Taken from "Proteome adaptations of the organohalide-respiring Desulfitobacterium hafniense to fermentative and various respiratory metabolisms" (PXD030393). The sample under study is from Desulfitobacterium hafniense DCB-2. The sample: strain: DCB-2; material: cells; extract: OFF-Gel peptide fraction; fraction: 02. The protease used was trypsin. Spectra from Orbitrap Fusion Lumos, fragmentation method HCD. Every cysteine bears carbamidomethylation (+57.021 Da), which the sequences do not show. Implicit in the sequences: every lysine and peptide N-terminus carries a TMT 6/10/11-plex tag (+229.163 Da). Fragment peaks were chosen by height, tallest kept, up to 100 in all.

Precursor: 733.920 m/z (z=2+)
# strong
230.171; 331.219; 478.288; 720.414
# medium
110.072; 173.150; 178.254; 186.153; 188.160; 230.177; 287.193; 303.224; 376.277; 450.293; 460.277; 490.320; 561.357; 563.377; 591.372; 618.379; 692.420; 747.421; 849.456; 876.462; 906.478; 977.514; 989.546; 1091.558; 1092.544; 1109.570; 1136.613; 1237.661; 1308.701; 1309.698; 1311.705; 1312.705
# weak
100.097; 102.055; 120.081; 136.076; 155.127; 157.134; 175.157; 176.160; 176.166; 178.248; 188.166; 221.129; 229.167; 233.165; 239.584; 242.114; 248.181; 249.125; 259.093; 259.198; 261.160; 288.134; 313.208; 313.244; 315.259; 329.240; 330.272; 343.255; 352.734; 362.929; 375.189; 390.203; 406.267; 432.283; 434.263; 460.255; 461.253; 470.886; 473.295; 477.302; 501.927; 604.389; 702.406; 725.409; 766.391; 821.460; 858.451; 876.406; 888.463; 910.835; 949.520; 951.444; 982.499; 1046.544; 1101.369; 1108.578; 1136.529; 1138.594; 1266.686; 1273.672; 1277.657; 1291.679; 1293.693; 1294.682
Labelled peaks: 376.277 = y1 +K; 490.320 = y2 +N; 561.357 = y3 +A; 618.379 = y4 +G; 747.421 = y5 +E; 876.462 = y6 +E; 989.546 = y7 +L; 1136.613 = y8 +F; 331.219 = b1 +T; 478.288 = b2 +F; 591.372 = b3 +L; 720.414 = b4 +E; 849.456 = b5 +E; 906.478 = b6 +G; 977.514 = b7 +A; 1091.558 = b8 +N; 473.295 = y2-NH3; 858.451 = y6-H2O; 460.277 = b2-H2O; 702.406 = b4-H2O; 888.463 = b6-H2O; 303.224 = a1; 450.293 = a2; 563.377 = a3; 692.420 = a4; 821.460 = a5; 949.520 = a7; 725.409 = precursor-NH3²⁺; 233.165 = internal-FL-CO; 259.093 = internal-EE; 261.160 = internal-FL; 390.203 = internal-FLE; 102.055 = imm(E); 120.081 = imm(F); 230.171 = whole tag
Candidates, best first:
  TFLEEGANK: 99%
PTMs: only the fixed ones
Calculated mass: 1465.8182 Da
Explained intensity: 68%
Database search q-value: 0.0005
Precursor neutral mass: 1465.825 Da
Cleavage: one end was not made by the enzyme
Order taken from the database: none